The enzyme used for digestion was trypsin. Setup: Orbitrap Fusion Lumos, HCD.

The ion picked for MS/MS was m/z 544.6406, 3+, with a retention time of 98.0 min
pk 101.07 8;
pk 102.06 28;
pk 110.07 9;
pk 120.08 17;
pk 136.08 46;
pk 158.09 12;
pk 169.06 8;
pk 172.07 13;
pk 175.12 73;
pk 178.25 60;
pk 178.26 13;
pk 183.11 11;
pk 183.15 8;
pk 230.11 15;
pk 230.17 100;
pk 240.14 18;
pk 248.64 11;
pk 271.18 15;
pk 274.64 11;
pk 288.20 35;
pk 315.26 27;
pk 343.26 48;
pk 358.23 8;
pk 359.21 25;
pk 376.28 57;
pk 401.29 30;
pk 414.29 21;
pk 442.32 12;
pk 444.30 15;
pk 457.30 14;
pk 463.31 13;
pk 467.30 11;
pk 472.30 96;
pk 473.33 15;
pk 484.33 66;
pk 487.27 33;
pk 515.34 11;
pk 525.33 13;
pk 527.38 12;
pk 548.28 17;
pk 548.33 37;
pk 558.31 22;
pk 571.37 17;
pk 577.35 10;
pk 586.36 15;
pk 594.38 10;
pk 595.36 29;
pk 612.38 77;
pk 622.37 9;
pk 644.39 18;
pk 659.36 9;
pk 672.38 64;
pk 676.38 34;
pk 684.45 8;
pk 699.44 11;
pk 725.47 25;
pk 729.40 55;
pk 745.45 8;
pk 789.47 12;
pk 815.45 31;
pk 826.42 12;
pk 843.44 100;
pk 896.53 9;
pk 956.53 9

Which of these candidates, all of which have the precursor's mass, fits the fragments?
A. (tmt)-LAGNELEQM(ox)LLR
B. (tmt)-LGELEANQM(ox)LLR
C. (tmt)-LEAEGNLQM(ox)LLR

Final answer: C, (tmt)-LEAEGNLQM(ox)LLR.

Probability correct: 0.99
Annotation:
- 101.07: immonium Q
- 102.06: immonium E
- 158.09: y1-17
- 172.07: int GN
- 175.12: y1
- 230.17: whole tag
- 271.18: y2-17
- 288.20: y2
- 315.26: a1
- 343.26: b1
- 401.29: y3
- 444.30: a2
- 472.30: b2
- 484.33: y4-64
- 515.34: a3
- 525.33: b3-18
- 548.33: y4
- 612.38: y5-64
- 644.39: a4
- 659.36: y5-17
- 672.38: b4
- 676.38: y5
- 725.47: y6-64
- 729.40: b5
- 789.47: y6
- 815.45: a6
- 826.42: b6-17
- 843.44: b6
- 896.53: y8-64
- 956.53: b7